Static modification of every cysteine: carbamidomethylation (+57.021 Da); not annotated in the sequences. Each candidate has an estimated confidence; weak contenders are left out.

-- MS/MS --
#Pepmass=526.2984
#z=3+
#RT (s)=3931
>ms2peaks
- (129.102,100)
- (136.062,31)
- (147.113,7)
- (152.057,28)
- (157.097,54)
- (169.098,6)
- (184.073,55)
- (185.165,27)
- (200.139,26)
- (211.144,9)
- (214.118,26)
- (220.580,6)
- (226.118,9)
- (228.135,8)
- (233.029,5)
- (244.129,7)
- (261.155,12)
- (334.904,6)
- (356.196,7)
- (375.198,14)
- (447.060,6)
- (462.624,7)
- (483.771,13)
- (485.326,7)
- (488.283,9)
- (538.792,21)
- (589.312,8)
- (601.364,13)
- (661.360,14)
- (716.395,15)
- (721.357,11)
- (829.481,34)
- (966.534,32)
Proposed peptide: KSSLM(ox)VARSILNNK
Confidence: high
Alternatives: nothing close
Mods: oxidation on M5 | Chemical formula: C66H121N21O21S | Monoisotopic mass: 1575.8767 Da | Precursor error: -2.1 ppm | Intensity explained: 25% | Bond coverage: 5 of 13 | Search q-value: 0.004 | Protein: A-kinase anchor protein 8-like (AKAP8L, Q9ULX6) | Location: 520-533 | Species: Homo sapiens | Measured neutral mass: 1575.873 Da
Peak labels:
y1-H2O	129.102
y3	375.198
y5	601.364
y2	261.155
y4	488.283
y1	147.113
y2-NH3	244.129

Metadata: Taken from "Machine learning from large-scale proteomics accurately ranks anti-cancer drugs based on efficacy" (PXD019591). The sample is from Homo sapiens. Proteins were digested with trypsin. Acquisition instrument: Q Exactive Plus.